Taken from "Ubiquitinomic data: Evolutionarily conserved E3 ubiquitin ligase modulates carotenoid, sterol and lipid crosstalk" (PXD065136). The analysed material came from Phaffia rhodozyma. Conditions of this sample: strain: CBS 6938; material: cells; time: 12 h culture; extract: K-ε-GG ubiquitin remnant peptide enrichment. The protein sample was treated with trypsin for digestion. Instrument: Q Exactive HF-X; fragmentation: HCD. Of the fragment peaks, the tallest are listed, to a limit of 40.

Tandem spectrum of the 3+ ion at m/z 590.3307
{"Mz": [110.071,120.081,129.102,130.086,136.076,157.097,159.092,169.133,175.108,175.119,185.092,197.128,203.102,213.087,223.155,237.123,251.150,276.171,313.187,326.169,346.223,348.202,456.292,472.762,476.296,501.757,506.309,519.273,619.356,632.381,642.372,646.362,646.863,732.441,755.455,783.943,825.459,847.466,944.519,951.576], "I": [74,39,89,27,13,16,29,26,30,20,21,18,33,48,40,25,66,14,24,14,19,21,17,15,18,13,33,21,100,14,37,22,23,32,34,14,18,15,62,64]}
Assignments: immonium H at 110.07 | immonium F at 120.08 | int. PV-CO at 169.13 | a2 at 175.11 | y1 at 175.12 | b2-H2O at 185.09 | int. PV at 197.13 | b2 at 203.10 | int. PD at 213.09 | int. FK at 276.17 | int. PDI at 326.17 | int. PLH at 348.20 | y8²⁺ at 472.76 | int. KPLH at 476.30 | b9²⁺ at 519.27 | y5 at 619.36 | y11²⁺ at 646.36 | y11²⁺ 13C at 646.86 | y6 at 732.44 | y13²⁺ at 783.94 | b7 at 825.46 | y7 at 847.47 | y8 at 944.52
Sequence: TTFKPLHPDIPVTFR (99%)
PTMs: none
Elemental formula: C84H129N21O21
Theoretical neutral mass: 1767.9672 Da
Matched intensity: 56%
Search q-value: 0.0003
Organism: Phaffia rhodozyma
Stretches of unproven order: F3-K4, P5-H7, P11-F14
Probable second peptide in the scan: HLIAAPSKPVLWIAPR [z=3] - b2 at 251.15 | y4 at 456.29 | b5 at 506.31 | y5 at 642.37 | y6 at 755.46 | y8 at 951.58